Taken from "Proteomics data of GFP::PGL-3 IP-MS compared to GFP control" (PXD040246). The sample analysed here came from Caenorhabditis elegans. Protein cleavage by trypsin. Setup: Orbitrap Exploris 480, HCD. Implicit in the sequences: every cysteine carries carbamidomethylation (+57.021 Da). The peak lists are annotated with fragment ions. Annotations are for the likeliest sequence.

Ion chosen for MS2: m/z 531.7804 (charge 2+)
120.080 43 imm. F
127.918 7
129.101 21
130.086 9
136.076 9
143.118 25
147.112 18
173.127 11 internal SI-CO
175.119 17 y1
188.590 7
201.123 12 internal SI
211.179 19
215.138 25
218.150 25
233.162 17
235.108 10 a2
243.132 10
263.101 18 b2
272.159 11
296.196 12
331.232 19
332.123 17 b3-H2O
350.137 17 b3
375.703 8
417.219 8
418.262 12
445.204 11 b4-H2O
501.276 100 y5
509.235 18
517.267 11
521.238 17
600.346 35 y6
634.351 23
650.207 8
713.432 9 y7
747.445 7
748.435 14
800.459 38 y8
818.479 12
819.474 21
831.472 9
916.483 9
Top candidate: FDSIVPTAGR (confident)
Modified residues: none
Theoretical neutral mass: 1061.5506 Da
Matched intensity: 45%
Bond coverage: 5 of 9
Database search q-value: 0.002
Precursor neutral mass: 1061.546 Da
Residues whose order the peaks leave open: F1-D2, P6-G9